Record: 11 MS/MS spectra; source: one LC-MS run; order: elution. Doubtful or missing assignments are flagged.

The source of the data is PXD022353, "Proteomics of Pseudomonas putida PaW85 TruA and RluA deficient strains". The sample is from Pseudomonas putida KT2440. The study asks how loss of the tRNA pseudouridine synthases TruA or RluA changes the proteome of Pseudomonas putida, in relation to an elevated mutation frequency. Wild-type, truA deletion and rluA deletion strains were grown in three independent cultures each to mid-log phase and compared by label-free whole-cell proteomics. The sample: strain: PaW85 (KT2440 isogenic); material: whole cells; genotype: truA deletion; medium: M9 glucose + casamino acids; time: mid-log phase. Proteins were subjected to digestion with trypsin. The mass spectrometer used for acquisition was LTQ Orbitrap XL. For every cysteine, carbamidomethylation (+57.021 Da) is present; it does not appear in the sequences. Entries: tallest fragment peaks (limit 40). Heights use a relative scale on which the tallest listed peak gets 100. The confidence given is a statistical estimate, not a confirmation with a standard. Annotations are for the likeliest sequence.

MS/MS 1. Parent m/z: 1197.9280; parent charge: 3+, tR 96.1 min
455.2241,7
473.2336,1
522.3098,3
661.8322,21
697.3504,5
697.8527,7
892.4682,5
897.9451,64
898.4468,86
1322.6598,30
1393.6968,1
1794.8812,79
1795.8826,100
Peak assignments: none
Likeliest peptide: FADVHPAGYPTVVAEQNMGKKLEEATNGEITFK - speculative

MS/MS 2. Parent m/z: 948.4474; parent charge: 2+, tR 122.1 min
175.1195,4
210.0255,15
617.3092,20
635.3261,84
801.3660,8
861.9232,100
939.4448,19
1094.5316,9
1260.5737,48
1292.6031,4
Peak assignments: 175.1195 y1 +R, 635.3261 y5, 1094.5316 y10, 861.9232 y15²⁺, 801.3660 b7, 1260.5737 b12, 939.4448 parent-NH3²⁺
Likeliest peptide: GDTERLEGLSSDFGQQR selected as M+1 - good

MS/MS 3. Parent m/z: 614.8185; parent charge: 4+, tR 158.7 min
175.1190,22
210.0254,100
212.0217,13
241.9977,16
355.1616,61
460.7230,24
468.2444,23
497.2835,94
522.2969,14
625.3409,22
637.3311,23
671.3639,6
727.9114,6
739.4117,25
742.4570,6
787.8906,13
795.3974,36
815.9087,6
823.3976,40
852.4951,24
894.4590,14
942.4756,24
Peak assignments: 175.1190 y1 +R, 522.2969 y4 +ALY, 637.3311 y5 +D, 823.3976 y7 +GE, 460.7230 y8²⁺ +P
Likeliest peptide: QILLLAQKNPADDDPGEDALYR selected as M+1 - tentative

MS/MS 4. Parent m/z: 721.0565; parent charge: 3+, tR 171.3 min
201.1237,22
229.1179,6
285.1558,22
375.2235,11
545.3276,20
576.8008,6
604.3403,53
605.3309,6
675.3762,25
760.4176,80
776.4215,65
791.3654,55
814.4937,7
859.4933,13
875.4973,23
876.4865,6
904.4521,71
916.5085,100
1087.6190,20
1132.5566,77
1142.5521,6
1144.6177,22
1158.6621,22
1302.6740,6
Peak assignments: 375.2235 y3 +VEK, 545.3276 y5 +GL, 760.4176 y7 +SQ, 859.4933 y8 +V, 916.5085 y9 +G, 1144.6177 y11 +DL, 791.3654 b7, 904.4521 b8 +I, 1132.5566 b10 +ID, 1302.6740 b12 +LG, 201.1237 ID-CO internal, 229.1179 ID internal
Likeliest peptide: GIYRN(deam)GEIIDLGVSQGLVEK - fair

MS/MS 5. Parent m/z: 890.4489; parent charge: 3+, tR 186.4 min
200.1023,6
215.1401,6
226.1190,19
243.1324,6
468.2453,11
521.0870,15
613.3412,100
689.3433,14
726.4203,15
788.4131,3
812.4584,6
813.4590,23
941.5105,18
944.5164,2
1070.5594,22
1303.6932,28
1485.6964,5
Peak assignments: 613.3412 y5, 726.4203 y6 +L, 813.4590 y7 +S, 941.5105 y8 +Q, 1070.5594 y9 +E, 243.1324 b2 +IE, 468.2453 b5 +PGA, 1485.6964 b14, 215.1401 a2, 226.1190 PGA internal
Likeliest peptide: IEPGAPIEGNSYEQLEQSLPNNLR selected as M+1 - good

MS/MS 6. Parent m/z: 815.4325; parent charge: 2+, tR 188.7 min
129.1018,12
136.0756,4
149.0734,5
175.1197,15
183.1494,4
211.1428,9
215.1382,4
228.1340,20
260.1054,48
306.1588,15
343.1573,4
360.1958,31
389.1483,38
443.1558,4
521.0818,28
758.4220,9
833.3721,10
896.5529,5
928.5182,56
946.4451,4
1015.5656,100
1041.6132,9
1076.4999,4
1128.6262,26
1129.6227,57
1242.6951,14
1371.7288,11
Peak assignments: 175.1197 y1 +R, 360.1958 y3 +GQ, 758.4220 y7, 928.5182 y9 +IG, 1041.6132 y10 +L, 1128.6262 y11 +S, 228.1340 b2 +LN, 343.1573 b3 +D, 1129.6227 y11 M+1
Likeliest peptide: LNDSASLIGGLIDGQR selected as M+1 - firm

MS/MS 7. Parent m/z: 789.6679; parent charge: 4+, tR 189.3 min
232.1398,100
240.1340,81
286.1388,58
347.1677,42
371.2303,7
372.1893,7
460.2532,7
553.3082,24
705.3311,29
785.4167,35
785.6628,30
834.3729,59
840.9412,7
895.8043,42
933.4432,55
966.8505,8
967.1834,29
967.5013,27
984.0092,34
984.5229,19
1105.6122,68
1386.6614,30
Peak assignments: 232.1398 y2 +GR, 347.1677 y3 +N(deam), 460.2532 y4 +I, 705.3311 y6 +NM, 834.3729 y7 +E, 933.4432 y8 +V, 1386.6614 y12, 895.8043 y24³⁺, 966.8505 y26³⁺ +NV, 372.1893 b3 +EKN, 240.1340 b2-H2O, 785.4167 parent-NH3⁴⁺, 286.1388 IN(deam)G internal, 785.6628 parent-NH3⁴⁺ M+1
Likeliest peptide: EKNVFLQLNADKIAGKPENIVENMIN(deam)GR - good

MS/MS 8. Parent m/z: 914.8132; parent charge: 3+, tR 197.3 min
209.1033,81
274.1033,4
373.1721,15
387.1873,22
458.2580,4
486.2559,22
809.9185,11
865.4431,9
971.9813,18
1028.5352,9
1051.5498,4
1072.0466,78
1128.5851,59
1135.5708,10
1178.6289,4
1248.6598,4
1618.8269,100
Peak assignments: 1051.5498 y9, 865.4431 y16²⁺, 971.9813 y18²⁺ +NV, 1028.5352 y19²⁺ +L, 1072.0466 y20²⁺ +S, 1128.5851 y21²⁺ +I, 387.1873 b4, 486.2559 b5 +V, 1248.6598 y11-H2O, 458.2580 a5, 274.1033 SAD internal, 373.1721 SADV internal
Likeliest peptide: LSADVISLNVSTSSTSKGETLFDTLR selected as M+1 - good

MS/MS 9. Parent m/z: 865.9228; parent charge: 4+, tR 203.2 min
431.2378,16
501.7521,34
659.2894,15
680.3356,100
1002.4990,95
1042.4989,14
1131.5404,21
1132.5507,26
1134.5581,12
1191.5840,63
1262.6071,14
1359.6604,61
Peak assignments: 431.2378 y3 +HFK, 1134.5581 y10, 1191.5840 y11 +G, 1262.6071 y12 +A, 1359.6604 y13 +P, 680.3356 y13²⁺, 1002.4990 y8-H2O, 501.7521 y8-H2O²⁺, 659.2894 b11-NH3²⁺, 1042.4989 b18-NH3²⁺
Likeliest peptide: QQGTVKWFN(deam)DEKGYGFITPAGGGDDLFVHFK selected as M+1 - speculative / QQGTVKWFNDEKGYGFITPAGGGDDLFVHFK selected as M+2 - speculative / QQ(deam)GTVKWFNDEKGYGFITPAGGGDDLFVHFK selected as M+1 - speculative / Q(deam)QGTVKWFNDEKGYGFITPAGGGDDLFVHFK selected as M+1 - speculative
Either deamidation, or the instrument picked a heavier isotope.

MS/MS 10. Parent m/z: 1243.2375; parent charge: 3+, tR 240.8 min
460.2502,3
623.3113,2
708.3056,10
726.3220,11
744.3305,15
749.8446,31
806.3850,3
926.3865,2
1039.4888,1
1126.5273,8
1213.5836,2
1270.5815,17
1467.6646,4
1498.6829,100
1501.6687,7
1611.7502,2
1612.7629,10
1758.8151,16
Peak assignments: 460.2502 y4, 623.3113 y5 +Y, 1039.4888 y9, 1126.5273 y10 +S, 1213.5836 y11 +S, 1270.5815 y12 +G, 1498.6829 y14 +PM, 749.8446 y14²⁺, 1611.7502 y15 +L, 806.3850 y15²⁺, 1758.8151 y16 +F, 744.3305 b7, 726.3220 b7-H2O, 1612.7629 y15 M+1
Likeliest peptide: STPNSWAPMSYDPAM(ox)NTVFLPMGSSSTDIYGVER selected as M+3 - tentative / STPNSWAPM(ox)SYDPAMNTVFLPMGSSSTDIYGVER selected as M+3 - speculative / STPNSWAPMSYDPSMNTVFLPMGSSSTDIYGVER selected as M+3 - speculative

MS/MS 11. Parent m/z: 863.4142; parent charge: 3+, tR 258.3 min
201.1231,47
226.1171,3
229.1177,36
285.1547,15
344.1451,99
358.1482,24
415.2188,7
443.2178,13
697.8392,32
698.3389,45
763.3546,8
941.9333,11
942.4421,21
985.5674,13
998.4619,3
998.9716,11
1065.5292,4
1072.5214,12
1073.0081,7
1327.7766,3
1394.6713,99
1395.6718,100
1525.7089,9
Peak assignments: 1065.5292 y8, 1394.6713 y11 +PTM, 697.8392 y11²⁺, 1525.7089 y12 +M, 763.3546 y12²⁺, 941.9333 y15²⁺ +GNW, 229.1177 b2 +DL, 344.1451 b3 +D, 443.2178 b4 +V, 201.1231 a2, 415.2188 a4, 285.1547 LGN internal, 358.1482 GNW internal, 698.3389 y11²⁺ M+1, 942.4421 y15²⁺ M+1, 1395.6718 y11 M+1
Likeliest peptide: DLDVFLGNWMPTMENDIKQYR selected as M+3 - good